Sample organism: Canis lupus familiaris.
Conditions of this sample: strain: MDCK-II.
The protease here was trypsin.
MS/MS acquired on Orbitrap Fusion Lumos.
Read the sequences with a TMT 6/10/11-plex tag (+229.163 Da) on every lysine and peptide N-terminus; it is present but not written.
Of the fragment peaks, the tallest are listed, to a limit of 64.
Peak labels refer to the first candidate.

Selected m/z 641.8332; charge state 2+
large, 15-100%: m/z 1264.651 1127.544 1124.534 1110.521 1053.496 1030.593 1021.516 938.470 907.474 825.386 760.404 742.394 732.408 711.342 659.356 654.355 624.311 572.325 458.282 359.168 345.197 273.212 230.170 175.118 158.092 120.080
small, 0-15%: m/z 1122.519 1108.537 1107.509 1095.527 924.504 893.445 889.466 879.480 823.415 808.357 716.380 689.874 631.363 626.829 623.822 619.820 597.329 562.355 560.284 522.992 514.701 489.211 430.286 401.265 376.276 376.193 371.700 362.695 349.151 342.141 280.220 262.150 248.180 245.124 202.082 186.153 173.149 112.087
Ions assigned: 112.087 [immonium R-NH3], 120.080 [immonium F], 158.092 [y1-NH3], 175.118 [y1], 202.082 [int. NS], 230.170 [cleaved tag], 245.124 [y2-NH3], 262.150 [y2], 345.197 [b1], 349.151 [int. FNS], 359.168 [y3-NH3], 376.193 [y3], 430.286 [a2], 458.282 [b2], 572.325 [b3], 624.311 [y5], 631.363 [a4], 659.356 [b4], 711.342 [y6], 732.408 [a5], 742.394 [b5-H2O], 760.404 [b5], 808.357 [y7-NH3], 825.386 [y7], 879.480 [a6], 889.466 [b6-H2O], 907.474 [b6], 938.470 [y8], 1021.516 [b7]
Possible sequences: {"DLNSTFNSR": 0.99}
Theoretical neutral mass: 1281.6516 Da
Bonds covered: 8 of 8
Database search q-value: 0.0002
Order taken from the database: none